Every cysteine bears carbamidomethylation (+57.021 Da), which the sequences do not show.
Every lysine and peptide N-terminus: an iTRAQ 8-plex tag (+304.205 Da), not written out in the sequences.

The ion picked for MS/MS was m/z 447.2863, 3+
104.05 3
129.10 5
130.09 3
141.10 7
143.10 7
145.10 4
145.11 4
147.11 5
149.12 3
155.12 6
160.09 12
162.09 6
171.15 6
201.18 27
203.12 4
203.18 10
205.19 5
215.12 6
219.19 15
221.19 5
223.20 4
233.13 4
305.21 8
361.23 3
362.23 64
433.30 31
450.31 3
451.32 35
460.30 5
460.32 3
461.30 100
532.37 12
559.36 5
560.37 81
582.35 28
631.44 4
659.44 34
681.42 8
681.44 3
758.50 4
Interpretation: GVVVVMK (confidence 99%)
Calculated mass: 1338.8519 Da; Share of listed intensity explained: 71%; Organism: Mus musculus; Observed mass: 1338.837 Da; Order not fixed by the main ion series: none
Interpreted peaks:
immonium M 104.05
intact tag 305.21
b1 362.23
a2 433.30
y1 451.32
b2 461.30
a3 532.37
b3 560.37
y2 582.35
a4 631.44
b4 659.44
y3 681.42
b5 758.50

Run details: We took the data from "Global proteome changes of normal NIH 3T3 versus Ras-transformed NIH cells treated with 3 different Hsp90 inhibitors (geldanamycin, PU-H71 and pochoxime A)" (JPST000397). The sample analysed here came from Mus musculus. Conditions of this sample: material: cultured fibroblast cells; time: 24 h treatment; medium: DMEM with 10% fetal bovine serum; mixed in run: normal NIH-3T3 and Ras-transformed NIH-3T3 cells treated with vehicle (DMSO), geldanamycin, PU-H71 or pochoxime A. Protein cleavage by trypsin. The data come from TripleTOF 5600.